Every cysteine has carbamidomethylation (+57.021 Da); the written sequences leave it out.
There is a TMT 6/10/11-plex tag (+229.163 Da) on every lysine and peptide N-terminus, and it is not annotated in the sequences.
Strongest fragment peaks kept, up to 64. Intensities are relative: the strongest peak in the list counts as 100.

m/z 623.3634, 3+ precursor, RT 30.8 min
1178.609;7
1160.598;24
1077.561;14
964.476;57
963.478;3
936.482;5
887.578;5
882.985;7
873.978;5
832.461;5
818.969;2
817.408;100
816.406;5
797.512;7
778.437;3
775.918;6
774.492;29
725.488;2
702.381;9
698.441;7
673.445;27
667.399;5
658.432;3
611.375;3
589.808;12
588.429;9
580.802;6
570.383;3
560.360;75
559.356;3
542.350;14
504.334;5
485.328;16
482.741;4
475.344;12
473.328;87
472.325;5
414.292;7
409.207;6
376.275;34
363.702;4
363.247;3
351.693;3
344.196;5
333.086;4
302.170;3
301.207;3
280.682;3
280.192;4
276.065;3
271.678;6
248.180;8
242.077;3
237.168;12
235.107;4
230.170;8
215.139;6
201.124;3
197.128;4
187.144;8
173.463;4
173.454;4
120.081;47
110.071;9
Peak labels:
376.275: y(1) +K
504.334: y(2) +Q
667.399: y(3) +Y
570.383: b(3) +QVL
698.441: b(4) +Q
797.512: b(5) +V
778.437: y(4)-NH3
120.081: imm F
230.170: cleaved tag
Assignment: QVLQVFEQYQK (confidence 0.90)
Formula: C81[13C]8H140N18[15N]2O23 | Theoretical neutral mass: 1867.0609 Da | Precursor mass error: +4.0 ppm | Matched intensity: 15% | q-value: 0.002 | Protein: Sperm-associated antigen 6 (SPAG6, O75602) | Residues the ladder does not order: Q1-L3, F6-Q8

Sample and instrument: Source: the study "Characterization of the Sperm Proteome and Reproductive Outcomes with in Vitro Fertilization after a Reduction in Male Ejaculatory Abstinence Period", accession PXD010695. The analysed material came from Homo sapiens. Experimental condition: material: sperm from semen; clinical group: normal. Protein cleavage by trypsin. The instrument in this experiment was Orbitrap Fusion; ions were fragmented by HCD.